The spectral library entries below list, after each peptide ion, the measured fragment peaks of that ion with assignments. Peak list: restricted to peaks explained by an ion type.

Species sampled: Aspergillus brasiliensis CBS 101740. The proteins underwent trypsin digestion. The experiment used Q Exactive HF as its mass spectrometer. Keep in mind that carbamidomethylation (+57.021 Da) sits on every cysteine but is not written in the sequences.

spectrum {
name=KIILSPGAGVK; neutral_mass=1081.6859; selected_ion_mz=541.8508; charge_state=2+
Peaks
84.081  589 (K-NH3 immonium)
86.097  364 (L/I immonium)
101.108  52 (a1)
129.102  1000 (y1-H2O)
130.087  72 (y1-NH3)
147.114  204 (y1)
199.180  50 (int. II-CO)
224.176  76 (b2-H2O)
225.161  64 (b2-NH3)
227.175  49 (int. II)
528.314  338 (y6)
615.347  196 (y7)
728.426  186 (y8)
841.515  292 (y9)
954.603  97 (y10)
}
ID confidence: 99%

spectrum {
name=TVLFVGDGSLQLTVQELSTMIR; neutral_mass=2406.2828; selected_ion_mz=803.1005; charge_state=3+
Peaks
173.127  503 (a2)
175.119  466 (y1)
201.123  921 (b2)
314.207  344 (b3)
461.274  396 (b4)
520.290  454 (y4)
607.323  1000 (y5)
720.403  538 (y6)
849.449  579 (y7)
977.504  971 (y8)
1076.575  627 (y9)
}
ID confidence: 99%

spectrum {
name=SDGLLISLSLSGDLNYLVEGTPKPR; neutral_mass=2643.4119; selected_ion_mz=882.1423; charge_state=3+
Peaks
201.123  720 (int. IS)
260.088  1000 (b3)
272.171  544 (y2)
345.177  882 (a4)
373.175  780 (b4)
468.244  405 (b5-H2O)
486.257  642 (b5)
497.316  742 (y4)
655.385  985 (y6)
784.427  662 (y7)
823.436  402 (y15²⁺)
923.480  623 (y17²⁺)
996.578  603 (y9)
1023.549  761 (y19²⁺)
1159.650  471 (y10)
1273.689  667 (y11)
1558.814  557 (y14)
1645.843  882 (y15)
}
ID confidence: 99%

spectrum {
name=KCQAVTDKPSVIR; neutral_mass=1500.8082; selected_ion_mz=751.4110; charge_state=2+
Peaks
271.119  365 (b2-H2O)
360.133  433 (int. CQA)
571.361  419 (y5)
687.363  630 (y12²⁺)
699.452  1000 (y6)
915.529  568 (y8)
1085.630  515 (y10)
1213.703  472 (y11)
}
ID confidence: 99%